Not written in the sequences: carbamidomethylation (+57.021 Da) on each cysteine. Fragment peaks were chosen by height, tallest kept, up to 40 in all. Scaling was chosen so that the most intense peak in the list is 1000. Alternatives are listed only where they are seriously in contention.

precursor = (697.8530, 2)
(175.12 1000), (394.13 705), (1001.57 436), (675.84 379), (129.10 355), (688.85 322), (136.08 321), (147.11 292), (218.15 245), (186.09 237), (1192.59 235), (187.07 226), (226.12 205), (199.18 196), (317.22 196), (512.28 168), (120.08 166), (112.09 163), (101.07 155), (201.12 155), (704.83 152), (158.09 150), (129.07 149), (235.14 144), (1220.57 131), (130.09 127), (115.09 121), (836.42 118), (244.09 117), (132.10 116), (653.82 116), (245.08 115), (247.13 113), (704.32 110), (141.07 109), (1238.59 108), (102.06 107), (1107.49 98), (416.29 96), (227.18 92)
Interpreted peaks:
175.12,y1
1001.57,y10
129.07,b2
186.09,b3
394.13,b5
1192.59,y12-NH3
653.82,y14-NH3 2+
101.07,a2
158.09,a3
688.85,precursor-H2O 2+
201.12,int(TV)
112.09,imm. R-NH3
Candidate sequences:
- AGGADAVQTVTGGLR and a sodium ion in place of a proton (+21.982 Da), position not fixed by the fragments: less likely, 25%
- anything else: more likely than not, 75%

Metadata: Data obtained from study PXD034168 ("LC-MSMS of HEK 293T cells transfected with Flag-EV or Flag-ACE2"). Sample origin: Homo sapiens. Protease used: trypsin. Which instrument and fragmentation? Q Exactive HF and HCD.